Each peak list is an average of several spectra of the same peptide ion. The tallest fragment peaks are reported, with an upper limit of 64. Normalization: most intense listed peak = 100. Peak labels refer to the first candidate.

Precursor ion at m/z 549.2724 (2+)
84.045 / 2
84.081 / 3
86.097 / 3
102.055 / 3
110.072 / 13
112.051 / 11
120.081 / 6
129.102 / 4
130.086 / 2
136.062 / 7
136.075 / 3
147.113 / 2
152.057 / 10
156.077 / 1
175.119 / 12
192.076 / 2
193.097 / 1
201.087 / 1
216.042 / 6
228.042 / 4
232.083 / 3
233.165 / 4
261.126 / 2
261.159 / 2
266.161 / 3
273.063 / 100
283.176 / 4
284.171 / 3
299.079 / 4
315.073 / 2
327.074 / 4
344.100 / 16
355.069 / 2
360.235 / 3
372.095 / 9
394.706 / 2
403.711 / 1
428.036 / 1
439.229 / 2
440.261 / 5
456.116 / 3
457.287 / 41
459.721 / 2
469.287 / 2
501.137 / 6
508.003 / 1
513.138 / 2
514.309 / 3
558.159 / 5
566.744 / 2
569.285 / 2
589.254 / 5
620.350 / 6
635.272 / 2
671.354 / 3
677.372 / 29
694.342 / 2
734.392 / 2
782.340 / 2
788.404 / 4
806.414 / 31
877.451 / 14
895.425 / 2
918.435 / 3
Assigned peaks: [(84.05, "imm E-H2O"), (84.08, "imm K-NH3"), (102.06, "imm E"), (136.08, "imm Y"), (175.12, "y1"), (193.10, "a1"), (283.18, "int(PGK)"), (360.24, "y3"), (394.71, "y7-H2O++"), (403.71, "y7++"), (439.23, "y8++"), (440.26, "y4-NH3"), (457.29, "y4"), (620.35, "y5"), (677.37, "y6"), (788.40, "y7-H2O"), (806.41, "y7"), (877.45, "y8")]
What it could be:
  Y(+57.02)AEGYPGKR (prob. 0.99)
Modifications: carbamidomethylation on Y1; Formula: C49H72N14O15; Matched intensity: 37%; Backbone bonds with an ion: 7 of 8; From protein: Serine hydroxymethyltransferase (glyA, P0A825)

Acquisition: Sample species: Escherichia coli. Fragmentation mode: HCD.